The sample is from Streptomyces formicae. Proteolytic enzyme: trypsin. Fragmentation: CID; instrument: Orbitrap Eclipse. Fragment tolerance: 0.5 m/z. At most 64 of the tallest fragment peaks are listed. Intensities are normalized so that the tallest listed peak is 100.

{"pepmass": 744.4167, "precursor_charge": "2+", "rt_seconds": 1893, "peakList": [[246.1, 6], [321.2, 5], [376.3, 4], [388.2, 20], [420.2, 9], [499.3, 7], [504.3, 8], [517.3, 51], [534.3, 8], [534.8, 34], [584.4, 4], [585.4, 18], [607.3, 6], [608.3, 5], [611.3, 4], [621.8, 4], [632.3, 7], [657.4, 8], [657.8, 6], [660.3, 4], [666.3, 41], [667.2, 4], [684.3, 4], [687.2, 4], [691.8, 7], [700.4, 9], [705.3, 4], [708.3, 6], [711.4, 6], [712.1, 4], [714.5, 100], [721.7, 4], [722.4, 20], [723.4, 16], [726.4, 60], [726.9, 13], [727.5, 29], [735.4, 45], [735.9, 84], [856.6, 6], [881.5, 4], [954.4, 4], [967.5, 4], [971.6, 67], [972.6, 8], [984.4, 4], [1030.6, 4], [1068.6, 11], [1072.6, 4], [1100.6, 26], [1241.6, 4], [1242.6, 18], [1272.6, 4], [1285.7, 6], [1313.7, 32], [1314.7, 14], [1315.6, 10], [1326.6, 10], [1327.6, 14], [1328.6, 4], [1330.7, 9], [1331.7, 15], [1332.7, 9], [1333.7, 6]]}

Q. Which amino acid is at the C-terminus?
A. R = arginine.

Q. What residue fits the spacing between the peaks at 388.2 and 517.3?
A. Between the peaks lies a gap of 129.1, matching glutamate (E), for which the residue mass is 129.0.

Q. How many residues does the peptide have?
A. Number of residues: 11.

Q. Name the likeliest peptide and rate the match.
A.
1. (+304.21)-AQPVRDEAAAR	0.99

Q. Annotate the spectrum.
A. 971.6: b6; 517.3: y5; 735.4: precursor-H2O++; 1313.7: b10; 1100.6: b7; 388.2: y4; 1242.6: b9; 1314.7: b10 isotope; 700.4: b4; 972.6: b6 isotope; 657.4: b10++; 504.3: b2; 499.3: y5-H2O; 632.3: y6; 1285.7: a10; 856.6: b5; 246.1: y2; 967.5: y9-NH3; 584.4: b3-NH3; 376.3: b1; 954.4: b6-NH3; 1072.6: a7; 984.4: y9

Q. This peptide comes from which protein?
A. Cys-tRNA(Pro) deacylase YbaK (KY5_4088c, A0A291QC71), residues 114 to 124.

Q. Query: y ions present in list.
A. y2, y4, y5, y6 and y9.

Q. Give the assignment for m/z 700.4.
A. Assignment for m/z 700.4: b4, i.e. the first 4 residues (AQPV), charge 1+.

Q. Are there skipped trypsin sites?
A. 1, located after R5.